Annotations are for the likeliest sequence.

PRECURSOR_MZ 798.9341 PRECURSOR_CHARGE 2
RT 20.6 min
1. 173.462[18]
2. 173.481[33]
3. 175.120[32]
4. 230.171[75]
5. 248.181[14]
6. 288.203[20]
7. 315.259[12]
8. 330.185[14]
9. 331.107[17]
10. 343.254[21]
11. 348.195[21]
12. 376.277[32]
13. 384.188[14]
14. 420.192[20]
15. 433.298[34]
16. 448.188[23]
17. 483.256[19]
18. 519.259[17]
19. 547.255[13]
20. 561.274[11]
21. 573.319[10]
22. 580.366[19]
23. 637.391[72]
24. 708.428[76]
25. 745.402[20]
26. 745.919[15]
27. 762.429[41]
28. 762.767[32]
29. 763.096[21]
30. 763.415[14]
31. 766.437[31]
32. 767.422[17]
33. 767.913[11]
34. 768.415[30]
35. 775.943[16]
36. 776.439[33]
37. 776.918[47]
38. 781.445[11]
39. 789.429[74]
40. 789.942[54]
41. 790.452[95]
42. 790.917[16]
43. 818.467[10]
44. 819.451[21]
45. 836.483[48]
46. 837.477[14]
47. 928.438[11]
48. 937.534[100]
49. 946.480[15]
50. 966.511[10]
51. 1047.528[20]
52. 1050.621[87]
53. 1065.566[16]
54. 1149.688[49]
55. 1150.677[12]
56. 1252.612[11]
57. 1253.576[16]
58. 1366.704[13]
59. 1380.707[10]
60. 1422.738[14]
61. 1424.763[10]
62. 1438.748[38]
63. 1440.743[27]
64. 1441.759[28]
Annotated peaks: [(376.277, "y1"), (433.298, "y2"), (580.366, "y3"), (637.391, "y4"), (708.428, "y5"), (836.483, "y6"), (937.534, "y7"), (1050.621, "y8"), (1149.688, "y9"), (448.188, "b5"), (547.255, "b6"), (331.107, "b4-H2O"), (384.188, "b5-CH4SO"), (483.256, "b6-CH4SO"), (420.192, "a5"), (519.259, "a6"), (230.171, "tag ion")]
Proposed sequence: GGSM(+15.99)VVLTQAGFGK(+229.16)
Match probability: 99%
Lower-ranked matches: none in contention
Modified residues: oxidation on M4 and a TMT 6/10/11-plex tag on K14
Intensity explained: 40%
Bond coverage: 9 of 13

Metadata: Biological source: Chlamydomonas reinhardtii. Recorded for this sample: material: extracellular vesicles from culture medium. The digesting enzyme was trypsin. Spectra were acquired by HCD fragmentation; the instrument was Orbitrap Fusion.